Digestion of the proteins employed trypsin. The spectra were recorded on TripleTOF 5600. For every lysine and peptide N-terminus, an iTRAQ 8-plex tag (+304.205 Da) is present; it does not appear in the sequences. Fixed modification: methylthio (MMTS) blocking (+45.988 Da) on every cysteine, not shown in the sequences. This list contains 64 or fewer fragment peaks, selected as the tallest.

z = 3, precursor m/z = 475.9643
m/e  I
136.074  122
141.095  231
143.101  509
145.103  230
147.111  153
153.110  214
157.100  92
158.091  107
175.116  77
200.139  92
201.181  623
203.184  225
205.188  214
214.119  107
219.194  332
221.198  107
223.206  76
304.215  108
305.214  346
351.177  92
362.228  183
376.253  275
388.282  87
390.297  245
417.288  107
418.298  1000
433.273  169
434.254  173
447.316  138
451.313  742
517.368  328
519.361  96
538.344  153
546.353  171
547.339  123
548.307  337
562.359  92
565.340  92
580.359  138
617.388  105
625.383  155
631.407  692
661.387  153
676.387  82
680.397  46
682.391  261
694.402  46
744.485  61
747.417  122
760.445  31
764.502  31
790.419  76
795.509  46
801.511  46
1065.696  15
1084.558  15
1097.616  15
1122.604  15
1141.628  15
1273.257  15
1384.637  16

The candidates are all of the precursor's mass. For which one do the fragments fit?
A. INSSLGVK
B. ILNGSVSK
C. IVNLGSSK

Answer: C
The number of matched b and y ions is 2 for A, 3 for B and 9 for C.

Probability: 99%
Matched peaks: 418.298 = b1 | 451.313 = y1 | 631.407 = b3 | 305.214 = intact tag | 517.368 = b2 | 682.391 = y4 | 390.297 = a1 | 625.383 = y3 | 538.344 = y2 | 744.485 = b4 | 801.511 = b5